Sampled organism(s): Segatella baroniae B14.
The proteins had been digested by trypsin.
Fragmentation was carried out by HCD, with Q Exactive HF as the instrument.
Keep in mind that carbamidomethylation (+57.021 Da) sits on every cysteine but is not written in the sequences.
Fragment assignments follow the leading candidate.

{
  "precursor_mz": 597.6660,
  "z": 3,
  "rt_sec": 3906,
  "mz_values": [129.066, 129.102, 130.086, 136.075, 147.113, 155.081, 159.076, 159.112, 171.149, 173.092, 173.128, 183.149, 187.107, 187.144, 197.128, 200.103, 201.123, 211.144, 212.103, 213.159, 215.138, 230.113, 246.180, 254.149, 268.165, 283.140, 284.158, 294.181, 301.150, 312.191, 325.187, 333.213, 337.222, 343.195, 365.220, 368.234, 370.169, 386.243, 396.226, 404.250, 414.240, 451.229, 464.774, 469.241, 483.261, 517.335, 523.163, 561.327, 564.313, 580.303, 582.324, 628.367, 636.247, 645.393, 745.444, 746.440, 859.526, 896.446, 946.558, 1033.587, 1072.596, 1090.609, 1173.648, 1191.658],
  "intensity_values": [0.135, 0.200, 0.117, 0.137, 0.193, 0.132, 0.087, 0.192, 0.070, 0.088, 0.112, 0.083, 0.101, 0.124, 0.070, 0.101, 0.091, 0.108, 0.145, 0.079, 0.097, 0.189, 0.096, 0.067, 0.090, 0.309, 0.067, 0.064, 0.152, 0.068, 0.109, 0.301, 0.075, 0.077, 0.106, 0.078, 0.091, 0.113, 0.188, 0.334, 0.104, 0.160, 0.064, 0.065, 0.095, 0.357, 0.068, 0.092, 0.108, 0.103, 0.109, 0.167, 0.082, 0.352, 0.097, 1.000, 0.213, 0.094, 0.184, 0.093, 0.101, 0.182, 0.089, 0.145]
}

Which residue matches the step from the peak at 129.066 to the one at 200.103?
gap=71.037; residue=alanine (A); residue mass=71.037

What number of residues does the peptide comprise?
The peptide has 19 residues.

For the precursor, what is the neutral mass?
(m/z − 1.00728) × 3 = 1789.976 Da.

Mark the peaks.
{"b2": 129.066, "y1-H2O": 129.102, "y1-NH3": 130.086, "y1": 147.113, "AT-H2O internal": 155.081, "TG internal": 159.076, "SV-CO internal": 159.112, "AT internal": 173.092, "IS-CO internal": 173.128, "SV internal": 187.107, "TI-CO internal": 187.144, "TI-H2O internal": 197.128, "b3": 200.103, "IS internal": 201.123, "TQ-H2O internal": 212.103, "TI internal": 215.138, "TQ internal": 230.113, "y2": 246.180, "b4-H2O": 283.140, "b4": 301.150, "LTQ-H2O internal": 325.187, "y3": 333.213, "LTQ internal": 343.195, "y4-H2O": 386.243, "b5-H2O": 396.226, "y4": 404.250, "y9-H2O++": 464.774, "b6-H2O": 483.261, "y5": 517.335, "b7-H2O": 582.324, "y6-NH3": 628.367, "y6": 645.393, "y7": 746.440, "y8": 859.526, "y9": 946.558, "y10": 1033.587, "y11-H2O": 1072.596, "y11": 1090.609, "y12-H2O": 1173.648, "y12": 1191.658}

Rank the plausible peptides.
1. AGATISVTGSSLTQIASVK | very high, 99%
Probably mixed in: M(ox)NM(ox)NLQEGVALATELK, charge 3, m/z 598.63; its peaks: b4 523.163, y5 561.327, b5 636.247, y7 745.444